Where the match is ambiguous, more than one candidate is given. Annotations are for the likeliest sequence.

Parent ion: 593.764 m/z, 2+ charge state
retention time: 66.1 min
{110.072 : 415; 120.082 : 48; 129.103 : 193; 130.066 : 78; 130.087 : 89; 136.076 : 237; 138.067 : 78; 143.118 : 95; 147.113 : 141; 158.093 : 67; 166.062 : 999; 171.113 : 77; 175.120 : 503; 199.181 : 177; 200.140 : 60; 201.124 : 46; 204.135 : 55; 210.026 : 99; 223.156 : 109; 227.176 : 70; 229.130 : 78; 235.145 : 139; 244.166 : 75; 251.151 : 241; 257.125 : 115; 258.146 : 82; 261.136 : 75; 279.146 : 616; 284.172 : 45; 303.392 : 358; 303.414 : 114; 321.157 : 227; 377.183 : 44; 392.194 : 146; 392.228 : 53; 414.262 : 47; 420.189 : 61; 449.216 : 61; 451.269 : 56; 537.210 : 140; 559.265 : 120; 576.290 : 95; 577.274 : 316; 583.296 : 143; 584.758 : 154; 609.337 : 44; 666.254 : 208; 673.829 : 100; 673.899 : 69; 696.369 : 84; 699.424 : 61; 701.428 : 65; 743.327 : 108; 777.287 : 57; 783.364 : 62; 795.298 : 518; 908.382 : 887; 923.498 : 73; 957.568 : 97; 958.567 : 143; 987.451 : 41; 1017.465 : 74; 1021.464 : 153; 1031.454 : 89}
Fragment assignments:
* 166.062 = b1
* 908.382 = y7
* 279.146 = b2
* 795.298 = y6
* 175.120 = y1
* 110.072 = immonium H
* 251.151 = a2
* 666.254 = y5
* 199.181 = int. IL-CO
* 584.758 = p-H2O++
* 1021.464 = y8
* 537.210 = y4
* 138.067 = a1
* 227.176 = int. IL
* 158.093 = y1-NH3
* 777.287 = y6-H2O
* 392.228 = b3
Top candidate: (fo)-HILEESC(cam)DR, probability 90%
Mods: formylation on the N-terminus and carbamidomethylation on C7; Explained intensity: 52%; Cleavages seen: 6 of 8; Order taken from the database: S6-D8

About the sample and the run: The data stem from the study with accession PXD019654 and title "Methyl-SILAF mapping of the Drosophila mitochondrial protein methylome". Derived from Drosophila melanogaster. Enzyme used for proteolysis: trypsin. Fragmentation used: HCD.